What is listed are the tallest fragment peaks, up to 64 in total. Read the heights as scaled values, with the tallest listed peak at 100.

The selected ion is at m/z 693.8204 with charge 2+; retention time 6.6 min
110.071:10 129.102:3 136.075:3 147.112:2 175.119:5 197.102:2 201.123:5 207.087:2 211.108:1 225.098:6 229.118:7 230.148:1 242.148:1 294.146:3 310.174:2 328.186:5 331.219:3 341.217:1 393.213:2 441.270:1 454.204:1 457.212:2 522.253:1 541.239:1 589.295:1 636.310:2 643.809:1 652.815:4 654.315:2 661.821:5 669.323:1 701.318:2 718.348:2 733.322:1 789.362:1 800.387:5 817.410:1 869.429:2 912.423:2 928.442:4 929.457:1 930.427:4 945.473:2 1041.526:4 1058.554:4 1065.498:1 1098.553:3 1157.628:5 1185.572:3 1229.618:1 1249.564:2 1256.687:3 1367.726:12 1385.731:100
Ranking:
1. HSTQSLFEYM[Oxidation]K (0.99)
Molecular formula: C61H91N15O20S | Precursor mass error: -1.7 ppm | Matched intensity: 24% | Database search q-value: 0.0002
Ions assigned:
ion	m/z
imm(H)	110.071
y1-H2O	129.102
imm(Y)	136.075
y1	147.112
a2	197.102
b2-H2O	207.087
b2	225.098
y2-CH4SO	230.148
y2	294.146
y3-CH4SO	393.213
b4	454.204
y3	457.212
y8-H2O^2	522.253
b5	541.239
b6-H2O	636.310
b6	654.315
precursor-CH4SO^2	661.821
y5-CH4SO	669.323
y5	733.322
b8-H2O	912.423
b8	930.427
y10-CH4SO	1185.572
y10	1249.564
Likely also present: EVVLQVEEERR (2+, m/z 693.37): y1 175.119, b2 229.118, b3 328.186, y2 331.219, b4 441.270, y5 718.348, y6 817.410, y7 945.473, y8 1058.554, y9 1157.628, y10 1256.687

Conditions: Proteins were digested with trypsin. MS/MS acquired on Orbitrap Fusion Lumos.